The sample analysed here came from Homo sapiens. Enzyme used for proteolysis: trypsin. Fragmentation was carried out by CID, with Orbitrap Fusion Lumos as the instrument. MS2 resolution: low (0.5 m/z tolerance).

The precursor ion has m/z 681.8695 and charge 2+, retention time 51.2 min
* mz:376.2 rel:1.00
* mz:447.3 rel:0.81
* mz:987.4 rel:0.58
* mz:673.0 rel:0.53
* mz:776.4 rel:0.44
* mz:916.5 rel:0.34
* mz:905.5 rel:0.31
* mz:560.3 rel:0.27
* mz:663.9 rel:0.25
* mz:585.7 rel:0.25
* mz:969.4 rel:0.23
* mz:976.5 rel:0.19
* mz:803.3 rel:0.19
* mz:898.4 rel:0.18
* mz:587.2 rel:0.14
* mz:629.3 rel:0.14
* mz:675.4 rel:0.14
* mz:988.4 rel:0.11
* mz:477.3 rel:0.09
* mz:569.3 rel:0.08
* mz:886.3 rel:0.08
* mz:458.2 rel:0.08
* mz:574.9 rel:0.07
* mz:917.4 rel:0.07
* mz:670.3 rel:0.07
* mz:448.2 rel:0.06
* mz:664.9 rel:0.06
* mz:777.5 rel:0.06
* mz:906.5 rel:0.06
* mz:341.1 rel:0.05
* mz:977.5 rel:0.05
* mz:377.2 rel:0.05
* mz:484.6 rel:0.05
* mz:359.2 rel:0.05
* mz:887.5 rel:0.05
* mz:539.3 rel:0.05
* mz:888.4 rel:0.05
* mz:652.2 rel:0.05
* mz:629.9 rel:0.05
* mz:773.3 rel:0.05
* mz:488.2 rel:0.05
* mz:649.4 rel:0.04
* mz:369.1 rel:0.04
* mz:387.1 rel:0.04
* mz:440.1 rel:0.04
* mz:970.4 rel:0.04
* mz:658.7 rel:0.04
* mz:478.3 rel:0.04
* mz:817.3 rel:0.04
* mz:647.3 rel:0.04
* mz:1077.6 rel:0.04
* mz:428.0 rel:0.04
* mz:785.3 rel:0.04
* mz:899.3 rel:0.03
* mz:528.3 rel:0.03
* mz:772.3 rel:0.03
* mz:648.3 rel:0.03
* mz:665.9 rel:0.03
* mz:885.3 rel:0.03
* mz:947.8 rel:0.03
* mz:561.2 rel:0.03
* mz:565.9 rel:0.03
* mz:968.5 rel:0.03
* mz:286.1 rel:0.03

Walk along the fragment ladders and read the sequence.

The precursor ion at m/z 681.8695 carries charge 2+, so its neutral mass is 1361.724 Da.

Series: y; read from: C-terminus; start: water plus a proton (19.018):
y1 376.2: +357.2 = K(+229.16)
y2 447.3: +71.1 = A
y3 560.3: +113.0 = L/I
y4 675.4: +115.1 = D
y5 776.4: +101.0 = T
y6 905.5: +129.1 = E
y7 976.5: +71.0 = A
y8 1077.6: +101.1 = T
End of the y ladder to MH+: 285.1 = a gap, perhaps E + R, or V + W

Starting from a proton (1.007), the b series reads from the N-terminus:
b? 286.1: +285.1 = a gap, perhaps E + R, or V + W
b? 387.1: +101.0 = T
b? 458.2: +71.1 = A
b? 587.2: +129.0 = E
b? 803.3: +216.1 = a gap, perhaps D + T, or E + S
b? 916.5: +113.2 = L/I
b? 987.4: +70.9 = A
The whole peptide (MH+ - H2O) lies 357.3 above the last b ion, matching K(+229.16)

Putting the steps together: [285.1 Da]TAETDLAK(+229.16). This is not a full sequence. L stands for leucine or isoleucine, which have the same mass.

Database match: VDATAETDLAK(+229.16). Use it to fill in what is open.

285.1: VDA, 285.132 by calculation
Calculated mass 1361.724 Da; observed 1361.724 Da.

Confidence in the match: 99%
Fragment assignments: 376.2 y1; 447.3 y2; 560.3 y3; 675.4 y4; 776.4 y5; 905.5 y6; 976.5 y7; 1077.6 y8; 286.1 b3; 387.1 b4; 458.2 b5; 587.2 b6; 803.3 b8; 916.5 b9; 987.4 b10; 369.1 b4-H2O; 440.1 b5-H2O; 569.3 b6-H2O; 670.3 b7-H2O; 785.3 b8-H2O; 898.4 b9-H2O; 969.4 b10-H2O; 673.0 prec-H2O++; 377.2 y1 isotope; 448.2 y2 isotope; 561.2 y3 isotope; 777.5 y5 isotope; 899.3 b9-H2O isotope; 906.5 y6 isotope; 917.4 b9 isotope; 970.4 b10-H2O isotope; 977.5 y7 isotope; 988.4 b10 isotope